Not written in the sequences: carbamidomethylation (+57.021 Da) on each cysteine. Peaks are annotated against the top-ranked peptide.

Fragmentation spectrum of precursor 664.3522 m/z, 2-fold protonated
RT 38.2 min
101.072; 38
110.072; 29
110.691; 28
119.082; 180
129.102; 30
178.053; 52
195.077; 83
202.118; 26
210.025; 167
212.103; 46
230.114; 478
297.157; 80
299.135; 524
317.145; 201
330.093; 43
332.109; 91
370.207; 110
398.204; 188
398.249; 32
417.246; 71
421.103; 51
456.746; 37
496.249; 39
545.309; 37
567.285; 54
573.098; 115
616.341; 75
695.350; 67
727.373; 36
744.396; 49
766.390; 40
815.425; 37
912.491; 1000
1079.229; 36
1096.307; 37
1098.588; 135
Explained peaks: [(417.246, "y4"), (545.309, "y5 +Q"), (616.341, "y6 +A"), (744.396, "y7 +Q"), (912.491, "y9 +PA"), (456.746, "y9(2+)"), (1098.588, "y11 +SV"), (230.114, "b2 +TQ"), (317.145, "b3 +S"), (129.102, "y1-H2O"), (727.373, "y7-NH3"), (212.103, "b2-H2O"), (299.135, "b3-H2O"), (398.204, "b4-H2O"), (202.118, "a2"), (297.157, "PAQ internal"), (496.249, "PAQAQ internal"), (567.285, "PAQAQA internal"), (101.072, "imm(Q)")]
Plausible peptides:
1. TQSVPAQAQAQAK | near certain
PTMs: none
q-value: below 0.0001
Observed mass: 1326.690 Da

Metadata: Origin (species): Arabidopsis thaliana. Enzyme used for proteolysis: trypsin. Data were collected on Q Exactive Plus.